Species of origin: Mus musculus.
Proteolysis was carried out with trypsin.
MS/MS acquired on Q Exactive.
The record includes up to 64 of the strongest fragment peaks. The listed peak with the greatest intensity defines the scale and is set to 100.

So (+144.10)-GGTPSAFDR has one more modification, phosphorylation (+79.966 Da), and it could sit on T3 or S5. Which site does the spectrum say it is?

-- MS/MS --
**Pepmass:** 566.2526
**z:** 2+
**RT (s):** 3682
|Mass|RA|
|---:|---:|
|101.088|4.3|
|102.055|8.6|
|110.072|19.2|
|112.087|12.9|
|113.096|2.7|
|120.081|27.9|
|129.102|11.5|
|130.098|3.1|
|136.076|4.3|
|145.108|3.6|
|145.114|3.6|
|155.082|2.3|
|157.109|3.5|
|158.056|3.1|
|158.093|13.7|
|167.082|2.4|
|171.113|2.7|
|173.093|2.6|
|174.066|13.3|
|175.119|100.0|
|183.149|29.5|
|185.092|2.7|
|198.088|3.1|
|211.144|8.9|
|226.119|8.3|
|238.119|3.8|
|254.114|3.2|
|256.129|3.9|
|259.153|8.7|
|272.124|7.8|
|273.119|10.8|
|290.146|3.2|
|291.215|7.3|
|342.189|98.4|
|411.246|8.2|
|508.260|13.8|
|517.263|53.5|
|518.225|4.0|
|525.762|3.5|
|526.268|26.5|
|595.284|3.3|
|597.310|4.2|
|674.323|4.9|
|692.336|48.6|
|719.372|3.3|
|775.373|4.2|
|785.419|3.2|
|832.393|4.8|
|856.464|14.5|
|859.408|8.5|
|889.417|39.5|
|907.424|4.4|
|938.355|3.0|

y5 at 595.284 and y6 at 692.336 can be explained by T3 but not by S5. The site is T3, and the peptide is written (+144.10)-GGT(+79.97)PSAFDR.

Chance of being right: 99%
What each peak is:
y1	175.119
b3-H3PO4	342.189
parent-H3PO4^2	517.263
y6	692.336
immonium F	120.081
y1-NH3	158.093
immonium R-NH3	112.087
y2-NH3	273.119
b2	259.153
b8-H3PO4	859.408
y6-H2O	674.323
y8-H3PO4	832.393
y7-H3PO4	775.373
b6-H3PO4	597.310
int PSAFD	518.225
int PSA	256.129
int PSA-H2O	238.119
whole tag	145.108
y1-H2O	157.109
y5	595.284
y2	290.146
int PS	185.092
int PS-H2O	167.082